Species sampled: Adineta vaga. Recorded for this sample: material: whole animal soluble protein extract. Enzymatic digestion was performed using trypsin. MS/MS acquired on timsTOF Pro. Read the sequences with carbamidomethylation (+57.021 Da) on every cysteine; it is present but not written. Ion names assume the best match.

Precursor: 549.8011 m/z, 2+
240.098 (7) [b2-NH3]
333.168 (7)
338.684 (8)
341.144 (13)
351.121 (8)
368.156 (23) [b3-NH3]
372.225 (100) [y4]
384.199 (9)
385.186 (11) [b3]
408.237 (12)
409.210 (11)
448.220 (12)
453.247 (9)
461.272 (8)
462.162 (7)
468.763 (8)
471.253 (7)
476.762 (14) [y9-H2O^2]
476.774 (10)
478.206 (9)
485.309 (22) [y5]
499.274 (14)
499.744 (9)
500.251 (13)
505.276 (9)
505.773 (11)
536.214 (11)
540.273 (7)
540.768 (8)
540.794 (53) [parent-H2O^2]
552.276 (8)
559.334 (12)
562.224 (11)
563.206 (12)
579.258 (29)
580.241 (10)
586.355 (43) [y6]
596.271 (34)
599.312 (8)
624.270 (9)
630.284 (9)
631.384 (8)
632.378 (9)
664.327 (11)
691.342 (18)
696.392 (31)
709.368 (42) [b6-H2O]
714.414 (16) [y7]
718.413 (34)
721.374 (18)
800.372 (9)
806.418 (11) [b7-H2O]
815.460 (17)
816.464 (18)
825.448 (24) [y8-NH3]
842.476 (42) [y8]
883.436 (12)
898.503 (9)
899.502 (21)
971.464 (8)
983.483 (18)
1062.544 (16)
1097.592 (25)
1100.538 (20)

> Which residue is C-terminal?
K = lysine.

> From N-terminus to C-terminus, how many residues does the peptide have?
10 amino acid residues.

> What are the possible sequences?
QQQQTLPAGK
How sure: 99%

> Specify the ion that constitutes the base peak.
For m/z 372.225, the assignment is y4: the last 4 residues (PAGK), charge 1+.